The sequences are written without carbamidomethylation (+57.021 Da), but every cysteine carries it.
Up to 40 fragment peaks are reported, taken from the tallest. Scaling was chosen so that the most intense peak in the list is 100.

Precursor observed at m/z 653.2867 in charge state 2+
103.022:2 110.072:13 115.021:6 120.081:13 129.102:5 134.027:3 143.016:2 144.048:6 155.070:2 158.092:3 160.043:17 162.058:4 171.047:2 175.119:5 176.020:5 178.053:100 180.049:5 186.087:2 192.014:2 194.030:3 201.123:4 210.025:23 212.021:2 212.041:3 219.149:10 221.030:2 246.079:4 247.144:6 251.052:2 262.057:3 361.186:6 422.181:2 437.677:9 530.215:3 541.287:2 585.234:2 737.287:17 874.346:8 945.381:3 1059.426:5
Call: FVNAHGEECSR
Confidence: 99%
Mods: only the fixed ones
Chemical formula: C53H80N18O19S
Monoisotopic mass: 1304.5568 Da
Matched intensity: 32%
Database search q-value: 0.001
Fragment ions: 175.119 is y1; 422.181 is y3; 737.287 is y6; 874.346 is y7; 437.677 is y7 2+; 945.381 is y8; 1059.426 is y9; 530.215 is y9 2+; 247.144 is b2; 361.186 is b3; 158.092 is y1-NH3; 219.149 is a2; 110.072 is imm. H; 120.081 is imm. F

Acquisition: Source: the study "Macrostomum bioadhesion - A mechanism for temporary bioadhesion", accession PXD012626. Source organism: Macrostomum lignano. Sample conditions: strain: DV1; material: adhesive footprints. Peptides were generated by digestion with trypsin. Spectra were recorded on Q Exactive using HCD fragmentation.